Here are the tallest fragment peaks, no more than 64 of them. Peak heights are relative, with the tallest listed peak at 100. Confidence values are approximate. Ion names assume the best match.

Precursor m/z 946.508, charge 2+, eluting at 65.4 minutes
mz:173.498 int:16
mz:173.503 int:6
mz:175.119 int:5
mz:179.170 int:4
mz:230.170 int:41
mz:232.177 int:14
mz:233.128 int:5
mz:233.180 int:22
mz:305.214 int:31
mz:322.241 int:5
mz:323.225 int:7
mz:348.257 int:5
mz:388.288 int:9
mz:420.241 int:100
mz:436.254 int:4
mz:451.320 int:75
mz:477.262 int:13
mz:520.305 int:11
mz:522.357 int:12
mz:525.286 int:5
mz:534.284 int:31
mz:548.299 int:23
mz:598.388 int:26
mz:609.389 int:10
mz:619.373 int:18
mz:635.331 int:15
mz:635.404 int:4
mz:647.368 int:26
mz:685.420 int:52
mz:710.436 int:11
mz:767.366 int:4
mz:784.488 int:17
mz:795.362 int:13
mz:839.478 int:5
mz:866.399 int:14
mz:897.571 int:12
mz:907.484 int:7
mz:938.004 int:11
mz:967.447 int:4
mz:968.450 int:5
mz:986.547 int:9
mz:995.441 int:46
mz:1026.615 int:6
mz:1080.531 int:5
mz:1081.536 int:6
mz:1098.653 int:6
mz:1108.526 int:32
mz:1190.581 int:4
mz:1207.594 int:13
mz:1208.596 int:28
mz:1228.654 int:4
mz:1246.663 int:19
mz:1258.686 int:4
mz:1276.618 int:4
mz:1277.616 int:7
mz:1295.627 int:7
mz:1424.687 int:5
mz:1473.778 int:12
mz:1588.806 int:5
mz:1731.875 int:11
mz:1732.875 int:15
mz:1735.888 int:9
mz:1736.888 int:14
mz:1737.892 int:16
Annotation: 451.320: y1+, 598.388: y2+, 685.420: y3+, 784.488: y4+, 897.571: y5+, 1026.615: y6+, 420.241: b1+, 477.262: b2+, 548.299: b3+, 635.331: b4+, 795.362: b5+, 866.399: b6+, 995.441: b7+, 1108.526: b8+, 1207.594: b9+, 1276.618: b10-H2O+, 520.305: a3+, 767.366: a5+, 967.447: a7+, 1080.531: a8+, 305.214: whole tag, 1081.536: a8+ 13C
Candidate peptides:
1) [+304.2071]-DGASC[+57.0215]AELVSFK[+304.2071] (confidence 99%)
PTMs: a TMTpro tag on the N-terminus, carbamidomethylation on C5 and a TMTpro tag on K12 | Molecular formula: C70[13C]14H136N16[15N]4O26S | Backbone bonds with an ion: 11 of 11 | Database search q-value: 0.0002 | Observed mass: 1891.001 Da | Stretches of unproven order: none

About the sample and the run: The sample was obtained from Rattus norvegicus. Sample conditions: material: whole brain. Digestion was done with trypsin. Spectra from Orbitrap Fusion, fragmentation method HCD.